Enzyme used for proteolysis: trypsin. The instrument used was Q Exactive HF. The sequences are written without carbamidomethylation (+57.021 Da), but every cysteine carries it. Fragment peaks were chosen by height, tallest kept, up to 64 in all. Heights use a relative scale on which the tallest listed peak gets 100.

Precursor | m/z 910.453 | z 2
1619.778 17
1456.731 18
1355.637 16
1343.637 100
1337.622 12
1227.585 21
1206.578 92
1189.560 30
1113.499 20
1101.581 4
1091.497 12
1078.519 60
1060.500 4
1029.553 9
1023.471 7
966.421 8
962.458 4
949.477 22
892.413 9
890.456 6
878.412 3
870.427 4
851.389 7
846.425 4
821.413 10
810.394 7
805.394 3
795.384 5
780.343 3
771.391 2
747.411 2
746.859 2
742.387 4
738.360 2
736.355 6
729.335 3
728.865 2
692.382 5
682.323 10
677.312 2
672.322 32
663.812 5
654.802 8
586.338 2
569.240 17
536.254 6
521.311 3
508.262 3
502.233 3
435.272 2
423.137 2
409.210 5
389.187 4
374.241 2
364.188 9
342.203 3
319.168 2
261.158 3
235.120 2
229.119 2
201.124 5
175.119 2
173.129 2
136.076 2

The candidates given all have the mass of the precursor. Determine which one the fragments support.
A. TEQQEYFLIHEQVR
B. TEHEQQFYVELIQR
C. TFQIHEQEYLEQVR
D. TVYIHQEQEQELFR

Which one? D, TVYIHQEQEQELFR. The counts of b and y ions that match are 1 for A, 1 for B, 1 for C and 15 for D.

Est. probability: 0.99
Identified fragments:
ion	m/z
y1	175.119
y3	435.272
y6	821.413
y7	949.477
y8	1078.519
y9	1206.578
y10	1343.637
y10(2+)	672.322
y11	1456.731
y11(2+)	728.865
y12	1619.778
y12(2+)	810.394
b2	201.124
b3	364.188
b6	742.387
y8-18	1060.500
y9-17	1189.560
y10-17(2+)	663.812
a2	173.129
immonium Y	136.076